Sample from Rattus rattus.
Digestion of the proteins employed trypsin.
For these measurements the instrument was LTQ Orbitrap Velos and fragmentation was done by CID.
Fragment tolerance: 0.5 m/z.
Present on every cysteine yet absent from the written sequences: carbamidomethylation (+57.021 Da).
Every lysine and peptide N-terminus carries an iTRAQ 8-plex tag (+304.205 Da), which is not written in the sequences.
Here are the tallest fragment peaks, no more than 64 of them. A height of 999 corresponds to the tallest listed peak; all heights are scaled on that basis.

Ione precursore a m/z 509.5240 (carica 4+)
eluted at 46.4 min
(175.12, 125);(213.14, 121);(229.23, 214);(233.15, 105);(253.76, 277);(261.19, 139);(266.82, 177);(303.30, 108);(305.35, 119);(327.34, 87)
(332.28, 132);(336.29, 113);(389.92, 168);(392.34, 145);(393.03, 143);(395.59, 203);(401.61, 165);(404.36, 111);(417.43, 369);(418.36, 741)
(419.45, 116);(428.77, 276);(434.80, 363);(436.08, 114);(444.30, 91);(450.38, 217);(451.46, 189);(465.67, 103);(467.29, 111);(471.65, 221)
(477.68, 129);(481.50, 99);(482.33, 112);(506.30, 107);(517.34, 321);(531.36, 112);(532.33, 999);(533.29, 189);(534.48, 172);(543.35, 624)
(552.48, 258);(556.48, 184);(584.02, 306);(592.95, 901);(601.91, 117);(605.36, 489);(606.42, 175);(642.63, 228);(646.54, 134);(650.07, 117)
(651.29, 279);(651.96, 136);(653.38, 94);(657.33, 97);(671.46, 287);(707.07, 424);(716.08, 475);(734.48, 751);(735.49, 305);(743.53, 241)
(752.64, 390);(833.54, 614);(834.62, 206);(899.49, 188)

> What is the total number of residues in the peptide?
It contains 16 residues.

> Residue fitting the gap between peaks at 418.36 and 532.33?
It works out to 113.97, which fits asparagine (N) (residue mass 114.04).

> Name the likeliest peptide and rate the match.
INPDGSQSVVEVPYAR
Conf.: 99%

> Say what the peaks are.
  532.33 b2
  592.95 b9-H2O²⁺
  734.48 y6
  418.36 b1
  543.35 b8-H2O²⁺
  833.54 y7
  605.36 y5
  716.08 b11²⁺
  707.07 b11-H2O²⁺
  752.64 y14²⁺
  417.43 y7²⁺
  735.49 y6 isotope
  253.76 y4²⁺
  552.48 b8²⁺
  229.23 y2-NH3
  834.62 y7 isotope
  533.29 b2 isotope
  606.42 y5 isotope
  646.54 y12²⁺
  175.12 y1
  601.91 b9²⁺
  419.45 b1 isotope
  303.30 y5²⁺
  506.30 y4

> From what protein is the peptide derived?
Canopy FGF signaling regulator 2 (Cnpy2, F7F9V5, Rattus norvegicus), residues 58 to 73.

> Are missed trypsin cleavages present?
None present.